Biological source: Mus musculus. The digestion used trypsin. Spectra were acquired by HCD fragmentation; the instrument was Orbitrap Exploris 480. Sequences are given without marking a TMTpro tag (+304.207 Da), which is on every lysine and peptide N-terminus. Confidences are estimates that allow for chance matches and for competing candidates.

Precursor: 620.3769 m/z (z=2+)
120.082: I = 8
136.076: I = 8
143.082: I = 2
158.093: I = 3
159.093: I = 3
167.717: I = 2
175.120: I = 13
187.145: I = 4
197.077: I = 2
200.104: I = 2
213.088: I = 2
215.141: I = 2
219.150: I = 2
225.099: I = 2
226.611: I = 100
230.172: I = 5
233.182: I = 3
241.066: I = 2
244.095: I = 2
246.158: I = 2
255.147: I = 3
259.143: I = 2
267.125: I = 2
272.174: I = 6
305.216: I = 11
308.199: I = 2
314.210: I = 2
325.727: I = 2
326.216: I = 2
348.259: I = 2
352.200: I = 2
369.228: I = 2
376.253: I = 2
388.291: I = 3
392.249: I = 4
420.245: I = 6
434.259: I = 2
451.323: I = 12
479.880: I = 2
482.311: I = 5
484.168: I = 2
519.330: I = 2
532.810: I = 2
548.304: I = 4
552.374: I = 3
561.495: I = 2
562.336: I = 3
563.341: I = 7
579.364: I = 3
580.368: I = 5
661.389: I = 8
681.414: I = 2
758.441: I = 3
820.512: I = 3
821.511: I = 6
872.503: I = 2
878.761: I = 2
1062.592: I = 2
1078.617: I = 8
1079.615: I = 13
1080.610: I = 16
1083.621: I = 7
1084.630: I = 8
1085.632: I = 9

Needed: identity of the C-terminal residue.
That is arginine (R).

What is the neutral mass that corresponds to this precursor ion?
1238.739 Da, the result of (m/z minus 1.00728) times 2.

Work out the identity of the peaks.
y1 +R (175.120), y2 +P (272.174), y4 +PL (482.311), y5 +P (579.364), y7 +QL (820.512), b1 +D (420.245), b2 +Q (548.304), b3 +L (661.389), b4 +P (758.441), y1-NH3 (158.093), y2-NH3 (255.147), y5-NH3 (562.336), a1 (392.249), whole tag (305.216)

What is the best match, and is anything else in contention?
DQLPPLPR, 98%